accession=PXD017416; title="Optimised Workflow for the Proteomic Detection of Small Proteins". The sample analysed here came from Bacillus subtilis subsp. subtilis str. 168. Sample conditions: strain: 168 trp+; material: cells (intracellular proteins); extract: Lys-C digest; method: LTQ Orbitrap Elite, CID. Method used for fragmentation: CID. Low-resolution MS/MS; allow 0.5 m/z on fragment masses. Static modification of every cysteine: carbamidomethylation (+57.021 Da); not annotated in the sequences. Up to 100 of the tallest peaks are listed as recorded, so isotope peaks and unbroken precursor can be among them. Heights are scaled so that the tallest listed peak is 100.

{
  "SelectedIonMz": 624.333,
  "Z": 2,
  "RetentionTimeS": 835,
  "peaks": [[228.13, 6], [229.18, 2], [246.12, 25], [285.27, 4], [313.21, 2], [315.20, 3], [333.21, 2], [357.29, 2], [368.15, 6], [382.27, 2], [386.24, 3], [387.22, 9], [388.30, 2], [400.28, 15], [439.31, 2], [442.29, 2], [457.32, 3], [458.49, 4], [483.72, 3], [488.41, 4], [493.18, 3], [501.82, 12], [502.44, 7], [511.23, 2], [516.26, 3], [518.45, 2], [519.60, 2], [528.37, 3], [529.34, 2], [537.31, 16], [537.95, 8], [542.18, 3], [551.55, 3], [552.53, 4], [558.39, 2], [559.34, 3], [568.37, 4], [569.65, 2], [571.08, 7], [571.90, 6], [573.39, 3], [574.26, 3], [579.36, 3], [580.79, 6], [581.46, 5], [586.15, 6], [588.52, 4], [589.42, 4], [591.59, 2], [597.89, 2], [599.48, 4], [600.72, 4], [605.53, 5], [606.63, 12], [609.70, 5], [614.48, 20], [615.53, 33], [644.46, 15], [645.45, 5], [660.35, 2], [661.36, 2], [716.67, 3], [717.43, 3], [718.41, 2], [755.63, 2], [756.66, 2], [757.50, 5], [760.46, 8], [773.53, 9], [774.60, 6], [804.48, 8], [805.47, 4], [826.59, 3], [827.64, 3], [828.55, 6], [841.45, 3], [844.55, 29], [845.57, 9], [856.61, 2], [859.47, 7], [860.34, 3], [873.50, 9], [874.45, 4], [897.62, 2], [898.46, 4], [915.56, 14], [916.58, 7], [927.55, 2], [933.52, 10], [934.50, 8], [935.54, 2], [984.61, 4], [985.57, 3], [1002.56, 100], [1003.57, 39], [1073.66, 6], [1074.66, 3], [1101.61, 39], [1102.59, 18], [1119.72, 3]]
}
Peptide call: SSASAAERLEVK (99%)
PTMs: none
Molecular formula: C51H90N16O20
Calculated monoisotopic mass: 1246.6517 Da
Intensity explained: 53%
Backbone bonds with an ion: 9 of 11
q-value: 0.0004
Source protein: Large ribosomal subunit protein bL33B (rpmGB, Q06798)
Location: 22-33
Residues the ladder does not order: E10-V11
Identified fragments:
y4: 488.41
y5: 644.46
y6: 773.53
y7: 844.55
y8: 915.56
y10^2+: 537.31
b3: 246.12
b4: 333.21
b8: 760.46
b9: 873.50
b11: 1101.61
y3-H2O: 357.29
y7-H2O: 826.59
y8-H2O: 897.62
b4-H2O: 315.20
b5-H2O: 386.24
b6-H2O: 457.32
y6^2+ or b5-NH3: 387.22
y9^2+ or b10^2+: 501.82
y9 or b10: 1002.56
prec-H2O^2+: 615.53
y5 isotope: 645.45
y6 isotope: 774.60
y7 isotope: 845.57
b9 isotope: 874.45
y8 isotope: 916.58
b11 isotope: 1102.59